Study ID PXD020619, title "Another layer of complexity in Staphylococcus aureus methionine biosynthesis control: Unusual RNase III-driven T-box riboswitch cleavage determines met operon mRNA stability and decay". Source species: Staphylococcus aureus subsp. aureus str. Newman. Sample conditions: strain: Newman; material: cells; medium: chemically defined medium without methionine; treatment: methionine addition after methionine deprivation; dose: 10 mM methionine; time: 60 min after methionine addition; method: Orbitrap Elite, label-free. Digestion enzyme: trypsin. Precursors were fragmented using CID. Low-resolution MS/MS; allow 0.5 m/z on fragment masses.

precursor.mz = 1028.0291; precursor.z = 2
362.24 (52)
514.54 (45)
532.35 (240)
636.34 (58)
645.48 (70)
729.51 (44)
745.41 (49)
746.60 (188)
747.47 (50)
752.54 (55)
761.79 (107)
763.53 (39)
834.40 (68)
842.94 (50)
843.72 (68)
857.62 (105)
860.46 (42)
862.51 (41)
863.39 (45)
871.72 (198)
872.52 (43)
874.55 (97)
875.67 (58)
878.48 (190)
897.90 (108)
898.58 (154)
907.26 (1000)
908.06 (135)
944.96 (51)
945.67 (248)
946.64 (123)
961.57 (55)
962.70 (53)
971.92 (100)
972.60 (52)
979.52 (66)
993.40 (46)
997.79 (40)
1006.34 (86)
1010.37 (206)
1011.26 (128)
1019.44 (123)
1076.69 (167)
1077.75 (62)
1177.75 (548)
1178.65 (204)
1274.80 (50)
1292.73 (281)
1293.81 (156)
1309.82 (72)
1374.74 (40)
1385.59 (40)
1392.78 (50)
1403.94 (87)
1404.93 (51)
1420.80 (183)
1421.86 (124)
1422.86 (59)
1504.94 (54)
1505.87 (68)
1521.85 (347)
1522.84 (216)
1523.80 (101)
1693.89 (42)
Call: IEAGYTQDTMAQTIGLSKK (very high)
Modifications: none | Monoisotopic mass: 2054.0354 Da | Cleavages seen: 15 of 18 | Protein match: Uncharacterized protein (NWMN_1739, A0A0H3KDJ8) | Residues: 19-37 | Species: Staphylococcus aureus | Neutral mass: 2054.044 Da | Residues the ladder does not order: G15-L16, S17-K19
Peak identities: 362.24 is y3; 514.54 is y5-H2O; 532.35 is y5; 645.48 is y6; 729.51 is y7-NH3; 745.41 is b7-H2O; 746.60 is y7; 747.47 is y7 iso1; 752.54 is y14-H2O^2+; 761.79 is y14^2+; 763.53 is b7; 842.94 is y15^2+; 857.62 is y8-NH3; 860.46 is b8-H2O; 862.51 is y16-H2O^2+; 871.72 is y16^2+; 874.55 is y8; 875.67 is y8 iso1; 878.48 is b8; 907.26 is y17^2+; 945.67 is y9; 946.64 is y9 iso1; 961.57 is b9-H2O; 971.92 is y18^2+; 979.52 is b9; 1076.69 is y10; 1077.75 is y10 iso1; 1177.75 is y11; 1178.65 is y11 iso1; 1274.80 is y12-H2O; 1292.73 is y12; 1293.81 is y12 iso1; 1309.82 is b12; 1392.78 is b13-H2O; 1420.80 is y13; 1421.86 is y13 iso1; 1504.94 is y14-NH3; 1505.87 is b14-H2O; 1521.85 is y14; 1522.84 is y14 iso1; 1523.80 is b14; 1693.89 is b16